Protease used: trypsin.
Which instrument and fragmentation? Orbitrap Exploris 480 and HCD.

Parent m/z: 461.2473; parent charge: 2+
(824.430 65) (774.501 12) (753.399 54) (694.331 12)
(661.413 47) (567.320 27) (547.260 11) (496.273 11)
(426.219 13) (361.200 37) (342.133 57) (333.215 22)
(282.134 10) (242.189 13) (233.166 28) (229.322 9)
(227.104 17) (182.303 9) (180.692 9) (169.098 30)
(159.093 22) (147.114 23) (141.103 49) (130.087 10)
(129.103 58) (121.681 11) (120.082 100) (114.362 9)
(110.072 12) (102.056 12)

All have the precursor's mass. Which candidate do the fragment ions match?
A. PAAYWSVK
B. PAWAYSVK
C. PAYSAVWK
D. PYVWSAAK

B

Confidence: 99%
Fragment ions: y(1)-H2O at 129.103; y(1)-NH3 at 130.087; a(2) at 141.103; y(1) at 147.114; W immonium at 159.093; b(2) at 169.098; y(3) at 333.215; b(4) at 426.219; y(4) at 496.273; y(5) at 567.320; y(6) at 753.399; y(7) at 824.430